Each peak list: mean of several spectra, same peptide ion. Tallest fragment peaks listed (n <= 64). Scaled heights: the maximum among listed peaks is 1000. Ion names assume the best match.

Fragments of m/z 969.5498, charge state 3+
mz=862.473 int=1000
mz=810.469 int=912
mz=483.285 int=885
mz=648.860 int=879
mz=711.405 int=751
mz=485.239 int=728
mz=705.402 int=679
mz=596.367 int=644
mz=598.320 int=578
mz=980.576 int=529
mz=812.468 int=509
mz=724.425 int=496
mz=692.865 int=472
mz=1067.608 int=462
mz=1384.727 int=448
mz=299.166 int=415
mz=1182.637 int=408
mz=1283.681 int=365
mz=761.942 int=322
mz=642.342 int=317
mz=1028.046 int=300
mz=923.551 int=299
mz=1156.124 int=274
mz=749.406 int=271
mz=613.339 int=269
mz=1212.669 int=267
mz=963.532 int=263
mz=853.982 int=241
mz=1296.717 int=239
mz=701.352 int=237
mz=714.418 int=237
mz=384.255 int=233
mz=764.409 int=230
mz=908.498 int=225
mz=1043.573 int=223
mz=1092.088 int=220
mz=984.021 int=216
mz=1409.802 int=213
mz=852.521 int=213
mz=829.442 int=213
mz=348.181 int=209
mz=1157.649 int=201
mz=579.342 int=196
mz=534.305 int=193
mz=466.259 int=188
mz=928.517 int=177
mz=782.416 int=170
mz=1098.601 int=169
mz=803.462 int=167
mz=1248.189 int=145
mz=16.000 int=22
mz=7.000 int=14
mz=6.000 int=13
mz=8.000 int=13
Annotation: 348.181 y3 | 485.239 y4 | 598.320 y5 | 711.405 y6 | 810.469 y7 | 923.551 y8 | 980.576 y9 | 1067.608 y10 | 534.305 y10^2 | 1182.637 y11 | 1283.681 y12 | 642.342 y12^2 | 1384.727 y13 | 692.865 y13^2 | 749.406 y14^2 | 1028.046 y19^2 | 1092.088 y20^2 | 1156.124 y21^2 | 1212.669 y22^2 | 1248.189 y23^2 | 299.166 b3 | 483.285 b5 | 596.367 b6 | 724.425 b7 | 852.521 b8 | 613.339 b11^2 | 1296.717 b12 | 648.860 b12^2 | 1409.802 b13 | 705.402 b13^2 | 761.942 b14^2 | 812.468 b15^2 | 1098.601 b21^2 | 466.259 b5-NH3 | 579.342 b6-NH3 | 803.462 b15-H2O^2 | 853.982 b16-H2O^2 | 984.021 b19-NH3^2 | 963.532 parent-H2O^3
Sequences that fit: {"ALNLAIQKPEFALITTDSGIVLLHNSK": 0.99}
Mods: none | Formula: C132H220N34O39 | Intensity explained: 83% | Bond coverage: 20 of 26 | Order taken from the database: A1-N3, P9-F11, N25-K27

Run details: The sample was obtained from Zea mays. Fragmentation type: CID.